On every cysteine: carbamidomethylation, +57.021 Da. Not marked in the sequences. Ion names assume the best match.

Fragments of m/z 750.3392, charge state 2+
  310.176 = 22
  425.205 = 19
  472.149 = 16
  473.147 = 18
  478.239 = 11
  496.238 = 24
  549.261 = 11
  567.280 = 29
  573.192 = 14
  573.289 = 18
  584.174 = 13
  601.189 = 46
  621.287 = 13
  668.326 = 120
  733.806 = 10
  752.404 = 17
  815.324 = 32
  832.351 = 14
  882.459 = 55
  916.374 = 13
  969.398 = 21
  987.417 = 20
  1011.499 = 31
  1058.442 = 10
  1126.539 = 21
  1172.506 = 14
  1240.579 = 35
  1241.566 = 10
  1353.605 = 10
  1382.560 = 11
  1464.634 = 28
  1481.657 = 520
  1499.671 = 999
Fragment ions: y2 +YK = 310.176, y3 +D = 425.205, y4 +A = 496.238, y5 +A = 567.280, y6 +T = 668.326, y7 +K[hydroxyisobutyryl] = 882.459, y8 +E = 1011.499, y9 +D = 1126.539, y10 +N = 1240.579, b6 = 832.351, y4-H2O = 478.239, y5-H2O = 549.261, y11-H2O = 1353.605, b4-NH3 = 472.149, b5-NH3 = 601.189, b6-NH3 = 815.324, b7-NH3 = 916.374, b8-NH3 = 987.417, b9-NH3 = 1058.442, b10-H2O = 1172.506, precursor = 1499.671
First choice: QMNDEK[hydroxyisobutyryl]TAADYK, probable, 90%
Modifications: hydroxyisobutyrylation on K6; Theoretical neutral mass: 1498.6610 Da; Mass error: +1.9 ppm; Share of listed intensity explained: 69%; Protein's organism: Mus musculus; Neutral mass: 1498.664 Da

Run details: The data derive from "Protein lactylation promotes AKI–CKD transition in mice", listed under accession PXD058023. Species: Mus musculus. Conditions of this sample: material: kidney. Proteolysis was carried out with trypsin. MS instrument: timsTOF Pro. These are deconvoluted peaks, so an ion of higher charge, the precursor included, can appear at its 1+ m/z.